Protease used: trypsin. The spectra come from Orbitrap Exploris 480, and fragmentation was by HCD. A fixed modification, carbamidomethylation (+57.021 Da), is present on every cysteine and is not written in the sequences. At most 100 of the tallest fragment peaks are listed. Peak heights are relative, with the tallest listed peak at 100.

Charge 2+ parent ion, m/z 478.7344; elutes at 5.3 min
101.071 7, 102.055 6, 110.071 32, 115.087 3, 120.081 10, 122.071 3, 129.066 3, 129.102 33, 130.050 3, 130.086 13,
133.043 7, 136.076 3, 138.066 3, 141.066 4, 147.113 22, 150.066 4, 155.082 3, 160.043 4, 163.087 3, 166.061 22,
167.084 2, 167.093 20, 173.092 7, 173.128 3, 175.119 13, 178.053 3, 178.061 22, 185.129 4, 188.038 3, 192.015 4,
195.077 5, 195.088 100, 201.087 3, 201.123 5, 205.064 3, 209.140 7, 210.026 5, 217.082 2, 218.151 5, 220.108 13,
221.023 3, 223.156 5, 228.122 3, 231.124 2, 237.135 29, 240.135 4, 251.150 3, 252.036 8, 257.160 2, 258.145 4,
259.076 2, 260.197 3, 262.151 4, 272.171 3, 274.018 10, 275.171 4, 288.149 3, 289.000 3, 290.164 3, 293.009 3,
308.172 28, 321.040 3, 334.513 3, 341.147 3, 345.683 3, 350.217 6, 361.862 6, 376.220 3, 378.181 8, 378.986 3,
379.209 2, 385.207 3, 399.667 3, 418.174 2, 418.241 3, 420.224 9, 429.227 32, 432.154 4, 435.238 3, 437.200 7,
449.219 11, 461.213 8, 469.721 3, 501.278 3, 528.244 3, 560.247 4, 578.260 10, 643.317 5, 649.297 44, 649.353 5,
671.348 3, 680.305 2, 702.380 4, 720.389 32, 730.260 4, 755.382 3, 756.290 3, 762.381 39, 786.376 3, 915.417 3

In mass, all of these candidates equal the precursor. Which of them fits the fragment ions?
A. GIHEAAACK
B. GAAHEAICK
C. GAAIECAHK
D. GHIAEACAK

Answer: D
Counting the matched b and y ions gives 5 for A, 3 for B, 2 for C and 10 for D.

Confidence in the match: 0.99
Peak identities: {"195.088": "b(2)", "649.297": "y(6)", "762.381": "y(7)", "129.102": "y(1)-H2O", "110.071": "H immonium", "308.172": "b(3)", "147.113": "y(1)", "167.093": "a(2)", "130.086": "y(1)-NH3", "449.219": "y(4)", "578.260": "y(5)", "378.181": "y(3)", "173.092": "int(AE-CO)", "133.043": "C(cam) immonium", "102.055": "E immonium", "223.156": "int(HI-CO)", "218.151": "y(2)", "201.123": "y(2)-NH3", "432.154": "int(AEAC)", "560.247": "y(5)-H2O", "185.129": "int(IA)", "201.087": "int(AE)", "251.150": "int(HI)", "385.207": "int(IAEA)", "290.164": "b(3)-H2O", "379.209": "b(4)"}